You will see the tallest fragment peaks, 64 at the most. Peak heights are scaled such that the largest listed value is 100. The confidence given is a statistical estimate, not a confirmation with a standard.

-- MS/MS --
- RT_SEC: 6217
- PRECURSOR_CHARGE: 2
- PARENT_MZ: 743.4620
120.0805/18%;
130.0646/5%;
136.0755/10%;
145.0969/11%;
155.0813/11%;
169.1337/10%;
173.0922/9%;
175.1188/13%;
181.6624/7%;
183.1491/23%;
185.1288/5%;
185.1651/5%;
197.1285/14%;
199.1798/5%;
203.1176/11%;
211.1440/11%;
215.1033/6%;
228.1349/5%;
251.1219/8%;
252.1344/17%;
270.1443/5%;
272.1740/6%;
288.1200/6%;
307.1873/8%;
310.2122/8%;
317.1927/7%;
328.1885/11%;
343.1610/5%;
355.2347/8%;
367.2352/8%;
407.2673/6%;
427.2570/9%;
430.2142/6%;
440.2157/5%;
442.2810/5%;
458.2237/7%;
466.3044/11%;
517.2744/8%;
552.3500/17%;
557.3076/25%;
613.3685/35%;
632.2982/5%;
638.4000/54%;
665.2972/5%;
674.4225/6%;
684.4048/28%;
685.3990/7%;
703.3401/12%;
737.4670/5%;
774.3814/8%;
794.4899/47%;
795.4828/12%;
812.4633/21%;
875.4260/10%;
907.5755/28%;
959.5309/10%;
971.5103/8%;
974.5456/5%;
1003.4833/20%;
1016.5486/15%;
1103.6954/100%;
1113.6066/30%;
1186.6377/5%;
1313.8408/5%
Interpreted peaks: y_1 +R = 175.1188, y_4 +PLG = 442.2810, y_6 +PV = 638.4000, y_7 +V = 737.4670, y_8 +G = 794.4899, y_9 +I = 907.5755, y_11 +PV = 1103.6954, y_11^2 = 552.3500, y_13 +PL = 1313.8408, b_2 +AT = 173.0922, b_3 +P = 270.1443, b_2-18 = 155.0813, b_3-18 = 252.1344, b_7-18 = 674.4225, a_2 = 145.0969, LPV internal = 310.2122, PVIG internal = 367.2352, PLPV internal = 407.2673, PVIGV internal = 466.3044
Ranking: {"ATPLPVIGVPVPLGR": 0.99}
Modified residues: none | Mass error: +1.1 ppm | Explained intensity: 43% | Bonds covered: 9 of 14 | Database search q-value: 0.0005 | Cleavage: one end was not made by the enzyme

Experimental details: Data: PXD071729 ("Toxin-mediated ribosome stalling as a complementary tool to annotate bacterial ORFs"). Organism: Mycobacterium tuberculosis H37Rv. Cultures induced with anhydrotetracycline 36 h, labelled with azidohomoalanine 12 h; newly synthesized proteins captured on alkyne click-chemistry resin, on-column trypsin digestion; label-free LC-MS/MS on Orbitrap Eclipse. Proteins were proteolysed with trypsin. Instrument for these spectra: Orbitrap Eclipse.